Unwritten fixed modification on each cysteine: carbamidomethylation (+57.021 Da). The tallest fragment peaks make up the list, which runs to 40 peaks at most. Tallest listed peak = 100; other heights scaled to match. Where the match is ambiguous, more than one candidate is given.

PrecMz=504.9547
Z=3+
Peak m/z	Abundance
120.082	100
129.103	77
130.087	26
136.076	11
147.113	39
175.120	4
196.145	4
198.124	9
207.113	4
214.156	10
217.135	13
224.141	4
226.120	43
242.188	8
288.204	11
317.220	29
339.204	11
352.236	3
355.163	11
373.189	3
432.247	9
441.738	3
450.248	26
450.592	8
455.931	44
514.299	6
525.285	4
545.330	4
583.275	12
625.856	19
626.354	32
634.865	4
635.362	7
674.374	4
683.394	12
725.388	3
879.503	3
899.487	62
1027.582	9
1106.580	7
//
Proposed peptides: {"FPQLKPQEIDGIK": "very high, 99%"}
Theoretical neutral mass: 1511.8348 Da | Backbone bonds with an ion: 10 of 12 | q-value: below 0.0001 | Observed mass: 1511.842 Da | Order not fixed by the main ion series: P6-Q7, G11-I12
Interpreted peaks: 120.082 [imm F], 129.103 [y1-18], 130.087 [y1-17], 147.113 [y1], 198.124 [int PQ-28], 217.135 [a2], 226.120 [int PQ], 242.188 [y2-18], 317.220 [y3], 339.204 [int PQL], 355.163 [int PQE], 373.189 [b3], 432.247 [y4], 441.738 [y8-17^2+], 450.248 [y8^2+], 455.931 [y12^3+], 514.299 [y9^2+], 545.330 [y5], 583.275 [int PQEID], 625.856 [y11-18^2+], 626.354 [y11-17^2+], 634.865 [y11^2+], 674.374 [y6], 683.394 [y12^2+], 899.487 [y8], 1027.582 [y9]

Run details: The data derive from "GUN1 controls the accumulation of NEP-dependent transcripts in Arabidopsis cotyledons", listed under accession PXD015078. The biological source of the sample is Arabidopsis thaliana. Soluble protein extracts from 6-day-old seedlings grown on plates with or without the plastid translation inhibitor lincomycin were analysed by DDA proteomics to find chloroplast transit peptide fragments. Wild type and gun1 mutants were compared; the runs here are wild type (Col-0) only. Sample details: strain: Col-0; genotype: wild type; material: seedlings (cotyledons); treatment: none (no lincomycin); time: 6 days after sowing; extract: soluble protein fraction. Enzyme: trypsin. What were the spectra measured on? Q Exactive.